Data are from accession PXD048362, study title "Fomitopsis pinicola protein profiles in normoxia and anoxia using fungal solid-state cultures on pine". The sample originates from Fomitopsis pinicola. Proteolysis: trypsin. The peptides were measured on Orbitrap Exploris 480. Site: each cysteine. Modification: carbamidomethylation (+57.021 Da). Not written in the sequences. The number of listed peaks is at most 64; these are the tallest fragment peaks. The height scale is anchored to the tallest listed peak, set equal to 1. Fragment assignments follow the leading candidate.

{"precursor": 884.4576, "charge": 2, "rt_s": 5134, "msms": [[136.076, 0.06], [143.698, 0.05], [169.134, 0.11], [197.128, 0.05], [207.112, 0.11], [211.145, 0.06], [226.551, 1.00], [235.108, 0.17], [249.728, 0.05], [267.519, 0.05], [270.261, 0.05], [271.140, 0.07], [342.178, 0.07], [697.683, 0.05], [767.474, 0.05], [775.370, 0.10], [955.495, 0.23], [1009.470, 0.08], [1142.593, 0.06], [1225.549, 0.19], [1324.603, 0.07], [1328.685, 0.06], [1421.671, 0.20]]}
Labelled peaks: y9+ (955.50) | b3+ (271.14) | b4+ (342.18)
First choice: AAQAVWWPALSPDEVK, 60%; something else, 40%
Measured neutral mass: 1766.901 Da